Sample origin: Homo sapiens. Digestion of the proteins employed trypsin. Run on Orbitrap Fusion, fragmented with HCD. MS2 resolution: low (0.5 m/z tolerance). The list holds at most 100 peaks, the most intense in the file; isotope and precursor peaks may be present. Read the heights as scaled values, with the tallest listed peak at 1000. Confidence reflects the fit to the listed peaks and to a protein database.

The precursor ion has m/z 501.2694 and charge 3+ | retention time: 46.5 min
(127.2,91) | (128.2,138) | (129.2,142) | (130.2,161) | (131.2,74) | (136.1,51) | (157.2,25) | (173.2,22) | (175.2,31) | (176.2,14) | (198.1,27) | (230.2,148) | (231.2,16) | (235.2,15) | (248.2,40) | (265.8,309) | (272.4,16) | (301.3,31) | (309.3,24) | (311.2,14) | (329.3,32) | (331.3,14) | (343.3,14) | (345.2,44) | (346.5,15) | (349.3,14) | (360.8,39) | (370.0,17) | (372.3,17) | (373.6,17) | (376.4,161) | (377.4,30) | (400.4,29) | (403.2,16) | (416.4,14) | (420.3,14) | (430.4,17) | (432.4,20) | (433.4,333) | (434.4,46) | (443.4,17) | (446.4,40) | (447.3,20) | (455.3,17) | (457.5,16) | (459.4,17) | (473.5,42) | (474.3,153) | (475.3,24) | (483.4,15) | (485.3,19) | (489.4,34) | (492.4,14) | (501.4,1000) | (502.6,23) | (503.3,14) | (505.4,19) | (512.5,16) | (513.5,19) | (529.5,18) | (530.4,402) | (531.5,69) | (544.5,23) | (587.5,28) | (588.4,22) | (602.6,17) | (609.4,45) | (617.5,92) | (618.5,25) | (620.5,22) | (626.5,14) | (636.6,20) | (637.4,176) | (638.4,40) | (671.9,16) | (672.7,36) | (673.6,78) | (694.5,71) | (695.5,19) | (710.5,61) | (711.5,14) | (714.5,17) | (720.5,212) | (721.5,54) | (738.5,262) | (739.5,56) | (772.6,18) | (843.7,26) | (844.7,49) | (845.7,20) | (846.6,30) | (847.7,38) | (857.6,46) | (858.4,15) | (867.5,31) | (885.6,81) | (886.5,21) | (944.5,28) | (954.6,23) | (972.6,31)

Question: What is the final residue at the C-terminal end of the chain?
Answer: Residue: lysine (K).

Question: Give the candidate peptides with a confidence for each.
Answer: [TMT6plex]-DEYTFSPGK[TMT6plex]
Confidence in the match: 99%

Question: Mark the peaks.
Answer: imm Y (136.1), y_3^2 (265.8), y_4^2 (309.3), b_1 (345.2), b_4-H2O^2 (360.8), y_1 (376.4), y_1 iso1 (377.4), y_2-NH3 (416.4), y_2 (433.4), a_2 (446.4), b_2 (474.3), b_2 iso1 (475.3), y_3-H2O (512.5), y_3-NH3 (513.5), y_3 (530.4), y_3 iso1 (531.5), a_3 (609.4), y_4 (617.5), y_4 iso1 (618.5), b_3 (637.4), b_3 iso1 (638.4), b_4-H2O (720.5), b_4-H2O iso1 (721.5), b_4 (738.5), b_4 iso1 (739.5), b_5-H2O (867.5), b_5 (885.6), b_5 iso1 (886.5), b_6-H2O (954.6), b_6 (972.6)

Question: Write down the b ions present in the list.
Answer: b1, b2, b3, b4, b5 and b6.

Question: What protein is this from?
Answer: DNA topoisomerase 2-beta (TOP2B, Q02880), residues 1419 to 1427.

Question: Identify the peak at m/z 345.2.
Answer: m/z 345.2 is identified as b_1, representing the first residue (D), charge 1+.

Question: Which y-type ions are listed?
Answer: y1, y2, y3 and y4.